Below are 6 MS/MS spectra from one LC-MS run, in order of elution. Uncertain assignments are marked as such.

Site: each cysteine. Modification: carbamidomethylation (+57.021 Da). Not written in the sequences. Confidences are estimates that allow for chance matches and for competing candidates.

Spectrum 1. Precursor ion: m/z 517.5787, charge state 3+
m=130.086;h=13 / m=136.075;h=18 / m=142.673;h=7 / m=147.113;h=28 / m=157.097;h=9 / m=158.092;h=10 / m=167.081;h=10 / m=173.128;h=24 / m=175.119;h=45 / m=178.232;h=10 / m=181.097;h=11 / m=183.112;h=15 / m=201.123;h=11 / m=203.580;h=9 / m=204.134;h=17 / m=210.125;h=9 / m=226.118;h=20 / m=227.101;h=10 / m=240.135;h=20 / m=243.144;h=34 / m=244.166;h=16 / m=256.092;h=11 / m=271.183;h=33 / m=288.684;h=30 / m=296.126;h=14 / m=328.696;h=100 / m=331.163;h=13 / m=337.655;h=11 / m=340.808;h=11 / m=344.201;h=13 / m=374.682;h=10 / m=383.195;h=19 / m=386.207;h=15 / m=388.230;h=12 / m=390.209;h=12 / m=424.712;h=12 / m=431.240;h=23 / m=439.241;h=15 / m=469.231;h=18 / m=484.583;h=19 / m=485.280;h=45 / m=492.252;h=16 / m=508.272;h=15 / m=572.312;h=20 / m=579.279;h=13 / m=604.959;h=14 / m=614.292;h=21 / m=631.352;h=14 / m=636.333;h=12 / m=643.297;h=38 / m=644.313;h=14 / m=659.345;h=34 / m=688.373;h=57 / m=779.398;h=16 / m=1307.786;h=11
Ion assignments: 175.119 is y1 +R, 388.230 is y4 +GVG, 485.280 is y5 +P, 243.144 is y5++, 572.312 is y6 +S, 659.345 is y7 +S, 201.123 is b2 +VT, 386.207 is b4 +NA, 158.092 is y1-NH3, 183.112 is b2-H2O, 173.128 is a2
First choice: VTNAIS[Phospho]PESSPGVGR - confident
Theoretical neutral mass: 1549.7138 Da
Precursor mass error: +0.3 ppm
Intensity explained: 25%
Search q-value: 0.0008
Species: Mus musculus

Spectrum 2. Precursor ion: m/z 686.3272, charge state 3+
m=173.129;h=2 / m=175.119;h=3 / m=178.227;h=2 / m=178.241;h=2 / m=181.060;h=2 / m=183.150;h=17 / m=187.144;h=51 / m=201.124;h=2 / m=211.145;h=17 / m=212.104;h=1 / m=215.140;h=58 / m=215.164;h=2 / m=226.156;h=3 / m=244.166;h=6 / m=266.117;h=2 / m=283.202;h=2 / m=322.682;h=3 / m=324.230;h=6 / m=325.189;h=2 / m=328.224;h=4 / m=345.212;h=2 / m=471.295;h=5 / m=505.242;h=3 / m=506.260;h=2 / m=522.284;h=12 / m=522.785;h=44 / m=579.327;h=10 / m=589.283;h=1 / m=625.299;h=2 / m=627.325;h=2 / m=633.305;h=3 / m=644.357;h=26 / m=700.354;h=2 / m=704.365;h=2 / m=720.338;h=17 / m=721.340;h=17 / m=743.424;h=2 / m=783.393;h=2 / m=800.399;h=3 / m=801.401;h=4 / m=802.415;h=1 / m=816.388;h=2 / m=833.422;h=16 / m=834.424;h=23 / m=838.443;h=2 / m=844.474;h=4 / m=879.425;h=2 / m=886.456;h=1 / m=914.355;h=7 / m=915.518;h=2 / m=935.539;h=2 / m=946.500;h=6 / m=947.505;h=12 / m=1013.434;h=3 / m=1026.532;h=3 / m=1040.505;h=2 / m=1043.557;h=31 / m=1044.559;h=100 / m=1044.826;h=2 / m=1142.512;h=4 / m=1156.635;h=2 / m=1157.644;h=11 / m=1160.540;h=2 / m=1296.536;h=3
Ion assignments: 175.119 is y1 +R, 644.357 is y5, 322.682 is y5++, 743.424 is y6 +V, 844.474 is y7 +T, 915.518 is y8 +A, 1044.559 is y9 +E, 522.785 is y9++, 914.355 is b8, 1013.434 is b9 +V, 627.325 is y5-NH3, 1026.532 is y9-H2O, 816.388 is b8-H3PO4, 1296.536 is b12-H2O
First choice: KSSTVS[Phospho]EDVEATVPMLQR - possible; else KSST[Phospho]VSEDVEATVPMLQR - unlikely; else KS[Phospho]STVSEDVEATVPMLQR - unlikely; else KSS[Phospho]TVSEDVEATVPMLQR - unlikely
The site of the modification is ambiguous.
Species: Mus musculus
Probably mixed in: TIIPLISQCTPK (2+, m/z 685.89): 215.140 is b2, 244.166 is y2, 328.224 is b3, 345.212 is y3, 633.305 is y5, 720.338 is y6, 833.422 is y7, 946.500 is y8, 1043.557 is y9

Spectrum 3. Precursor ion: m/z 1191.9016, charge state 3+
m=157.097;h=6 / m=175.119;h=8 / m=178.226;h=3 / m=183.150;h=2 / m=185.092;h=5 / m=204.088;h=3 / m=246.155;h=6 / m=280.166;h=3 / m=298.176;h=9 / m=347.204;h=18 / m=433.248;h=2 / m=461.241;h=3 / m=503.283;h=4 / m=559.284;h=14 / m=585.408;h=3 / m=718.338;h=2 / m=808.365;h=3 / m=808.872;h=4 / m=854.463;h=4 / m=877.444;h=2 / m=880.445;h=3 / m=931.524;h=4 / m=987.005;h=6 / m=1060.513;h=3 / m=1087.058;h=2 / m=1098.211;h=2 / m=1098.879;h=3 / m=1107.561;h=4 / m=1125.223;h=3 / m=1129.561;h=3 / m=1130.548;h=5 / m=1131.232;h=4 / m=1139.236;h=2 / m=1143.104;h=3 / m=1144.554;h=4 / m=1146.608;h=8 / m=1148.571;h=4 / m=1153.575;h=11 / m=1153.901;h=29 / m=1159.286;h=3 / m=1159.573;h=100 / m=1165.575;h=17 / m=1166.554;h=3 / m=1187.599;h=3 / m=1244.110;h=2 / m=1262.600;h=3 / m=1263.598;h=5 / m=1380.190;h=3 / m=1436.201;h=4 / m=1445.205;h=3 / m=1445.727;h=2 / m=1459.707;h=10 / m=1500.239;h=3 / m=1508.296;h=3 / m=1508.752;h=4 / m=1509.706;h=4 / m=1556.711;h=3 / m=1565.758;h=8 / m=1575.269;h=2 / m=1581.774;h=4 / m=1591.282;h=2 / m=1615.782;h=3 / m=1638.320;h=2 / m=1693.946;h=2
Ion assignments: 175.119 is y1 +R, 246.155 is y2 +A, 347.204 is y3 +T, 559.284 is y5 +PD, 185.092 is b2 +SP, 298.176 is b3 +L, 461.241 is b4 +Y, 718.338 is b6 +QE, 1166.554 is y12-H3PO4, 1263.598 is y13-H3PO4, 280.166 is b3-H2O, 1262.600 is b23-NH3++, 1615.782 is b30-H3PO4++, 157.097 is a2
First choice: SPLYQECLLAEAEGRPLREPGSSHLGS[Phospho]PDTAR - likely; else SPLYQECLLAEAEGRPLREPGSS[Phospho]HLGSPDTAR - unlikely; else SPLYQECLLAEAEGRPLREPGS[Phospho]SHLGSPDTAR - unlikely
The site of the modification is ambiguous.
Species: Mus musculus

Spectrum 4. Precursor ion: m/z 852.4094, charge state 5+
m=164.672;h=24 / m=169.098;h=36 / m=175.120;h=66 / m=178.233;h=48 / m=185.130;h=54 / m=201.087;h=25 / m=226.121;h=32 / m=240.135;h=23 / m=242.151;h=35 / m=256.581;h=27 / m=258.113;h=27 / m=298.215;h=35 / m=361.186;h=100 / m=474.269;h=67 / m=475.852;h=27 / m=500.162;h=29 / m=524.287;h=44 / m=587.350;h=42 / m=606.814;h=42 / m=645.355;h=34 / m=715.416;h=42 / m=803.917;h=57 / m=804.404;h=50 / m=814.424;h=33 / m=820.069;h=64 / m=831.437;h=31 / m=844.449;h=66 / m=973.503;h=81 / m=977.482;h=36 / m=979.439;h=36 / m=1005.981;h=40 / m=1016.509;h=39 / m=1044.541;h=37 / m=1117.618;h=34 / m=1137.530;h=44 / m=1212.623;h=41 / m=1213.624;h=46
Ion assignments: 175.120 is y1 +R, 361.186 is y3 +GE, 474.269 is y4 +L, 587.350 is y5 +L, 715.416 is y6 +Q, 844.449 is y7 +E, 973.503 is y8 +E, 1044.541 is y9 +A, 1212.623 is y11 +PA, 606.814 is y11++, 185.130 is b2 +IA, 298.215 is b3 +L, 1117.618 is b22++, 645.355 is b13-NH3++, 169.098 is int PA, 201.087 is int AE, 240.135 is int PAA, 242.151 is int QL, 258.113 is int EQ, 1213.624 is y11 M+1
First choice: IALALNKVDGPDVALKDSDQVAQSDGEES[Phospho]PAAEEQLLGER - likely; else IALALNKVDGPDVALKDSDQVAQS[Phospho]DGEESPAAEEQLLGER - unlikely; else IALALNKVDGPDVALKDS[Phospho]DQVAQSDGEESPAAEEQLLGER - unlikely
The site of the modification is ambiguous.
Species: Mus musculus

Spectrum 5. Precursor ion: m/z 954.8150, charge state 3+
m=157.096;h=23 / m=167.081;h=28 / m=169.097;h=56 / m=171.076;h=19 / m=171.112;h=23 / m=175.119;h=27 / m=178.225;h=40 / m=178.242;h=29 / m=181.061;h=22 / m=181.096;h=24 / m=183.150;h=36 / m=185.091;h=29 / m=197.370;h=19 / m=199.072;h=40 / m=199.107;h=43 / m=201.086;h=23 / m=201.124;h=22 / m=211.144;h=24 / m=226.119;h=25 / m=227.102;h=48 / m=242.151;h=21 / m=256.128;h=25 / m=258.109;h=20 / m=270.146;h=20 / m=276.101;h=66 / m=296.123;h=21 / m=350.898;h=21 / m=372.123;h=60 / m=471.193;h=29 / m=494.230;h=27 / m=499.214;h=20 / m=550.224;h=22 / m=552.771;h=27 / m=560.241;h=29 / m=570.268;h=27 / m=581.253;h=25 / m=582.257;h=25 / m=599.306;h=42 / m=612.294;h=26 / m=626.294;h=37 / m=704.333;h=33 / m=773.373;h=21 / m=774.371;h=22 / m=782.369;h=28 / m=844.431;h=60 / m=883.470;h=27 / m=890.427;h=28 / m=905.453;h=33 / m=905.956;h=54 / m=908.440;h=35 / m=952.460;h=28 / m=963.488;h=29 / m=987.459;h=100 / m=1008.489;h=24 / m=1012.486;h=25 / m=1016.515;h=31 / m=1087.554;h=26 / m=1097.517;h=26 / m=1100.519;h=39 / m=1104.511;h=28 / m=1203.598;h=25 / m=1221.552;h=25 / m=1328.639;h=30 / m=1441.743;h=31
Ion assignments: 704.333 is y5, 987.459 is y8 +PEG, 494.230 is y8++, 1100.519 is y9 +L, 1328.639 is y11 +LD, 1441.743 is y12 +I, 211.144 is b2 +LP, 1104.511 is b9, 552.771 is b9++, 626.294 is b10++ +F, 183.150 is a2, 550.224 is int PEGEH
First choice: LPLTRS[Phospho]QNNFVAILDLPEGEHQYK - possible; else LPLT[Phospho]RSQNNFVAILDLPEGEHQYK - unlikely
The site of the modification is ambiguous.
Species: Mus musculus

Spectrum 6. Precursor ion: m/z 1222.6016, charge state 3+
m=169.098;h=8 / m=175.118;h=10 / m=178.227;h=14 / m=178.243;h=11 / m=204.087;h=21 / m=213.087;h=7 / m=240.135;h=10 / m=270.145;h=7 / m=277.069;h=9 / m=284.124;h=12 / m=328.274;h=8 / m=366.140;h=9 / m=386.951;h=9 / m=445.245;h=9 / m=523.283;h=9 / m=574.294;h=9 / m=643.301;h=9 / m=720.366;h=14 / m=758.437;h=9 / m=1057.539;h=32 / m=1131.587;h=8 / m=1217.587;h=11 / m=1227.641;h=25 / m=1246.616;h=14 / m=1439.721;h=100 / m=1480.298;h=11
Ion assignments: 175.118 is y1 +R, 574.294 is y5, 1057.539 is y9, 1227.641 is y11 +AV, 1439.721 is y13 +PD, 720.366 is y13++, 270.145 is b3-H3PO4, 213.087 is int PD, 284.124 is int PDA
First choice: S[Phospho]LSGTLTELDDKLSSGLTSGALPDAVNQQLEAAQR - unlikely; else SLS[Phospho]GTLTELDDKLSSGLTSGALPDAVNQQLEAAQR - unlikely; else SLSGTLTELDDKLSSGLTS[Phospho]GALPDAVNQQLEAAQR - unlikely; else SLSGTLTELDDKLS[Phospho]SGLTSGALPDAVNQQLEAAQR - unlikely
The site of the modification is ambiguous.

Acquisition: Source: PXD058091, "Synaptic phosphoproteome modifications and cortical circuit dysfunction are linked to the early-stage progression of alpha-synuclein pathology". The sample comes from Mus musculus. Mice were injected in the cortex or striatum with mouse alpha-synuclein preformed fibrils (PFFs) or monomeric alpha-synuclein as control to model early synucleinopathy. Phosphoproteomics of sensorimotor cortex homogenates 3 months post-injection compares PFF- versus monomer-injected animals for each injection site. Protease used: trypsin. Spectra were acquired by HCD fragmentation; the instrument was Orbitrap Fusion Lumos.